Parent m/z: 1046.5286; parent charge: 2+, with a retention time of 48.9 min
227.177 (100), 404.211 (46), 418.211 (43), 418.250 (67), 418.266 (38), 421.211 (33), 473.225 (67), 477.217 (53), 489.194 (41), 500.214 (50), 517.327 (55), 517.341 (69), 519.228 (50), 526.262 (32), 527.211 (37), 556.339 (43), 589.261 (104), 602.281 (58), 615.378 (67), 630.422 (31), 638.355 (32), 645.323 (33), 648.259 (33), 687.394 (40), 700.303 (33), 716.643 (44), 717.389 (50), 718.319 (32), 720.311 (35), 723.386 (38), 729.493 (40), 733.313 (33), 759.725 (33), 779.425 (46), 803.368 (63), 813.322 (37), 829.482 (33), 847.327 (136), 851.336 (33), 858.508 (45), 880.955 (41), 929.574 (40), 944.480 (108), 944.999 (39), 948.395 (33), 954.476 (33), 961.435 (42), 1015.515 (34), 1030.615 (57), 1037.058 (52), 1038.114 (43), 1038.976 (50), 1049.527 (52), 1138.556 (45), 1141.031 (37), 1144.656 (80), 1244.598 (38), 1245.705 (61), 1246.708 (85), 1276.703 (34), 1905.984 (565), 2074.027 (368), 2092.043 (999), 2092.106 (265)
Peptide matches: {"DAPSFAEQ[+0.9840]TNTAEVLVTGIK": "fairly confident", "DAPSFAEQTNTAEVLVTGIK via the M+1 peak": "doubtful"}
Molecular formula: C91H146N22O34 | Theoretical neutral mass: 2091.0372 Da | Backbone bonds with an ion: 10 of 19 | Source protein: ATP synthase subunit beta (atpD, Q9A2V9) | Taxon: Caulobacter vibrioides | Order not shown by the fragments: D1-A2, P3-A6, E7-Q8, A12-E13, T17-K20
Peak annotations (first sequence):
418.266 y(4)
517.341 y(5)
630.422 y(6)
729.493 y(7)
929.574 y(9)
1030.615 y(10)
1144.656 y(11)
1245.705 y(12)
1905.984 y(18)
589.261 b(6)
948.395 b(9)
944.480 y(18)-H2O^2
500.214 b(5)-H2O
700.303 b(7)-H2O
2092.043 prec
1246.708 y(12) isotope

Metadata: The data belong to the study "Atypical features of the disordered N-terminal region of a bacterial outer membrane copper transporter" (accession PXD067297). The sample derives from Caulobacter vibrioides NA1000. Sample conditions: strain: NA1000; medium: PYE. Digestion of the proteins employed trypsin. Acquisition instrument: timsTOF Pro.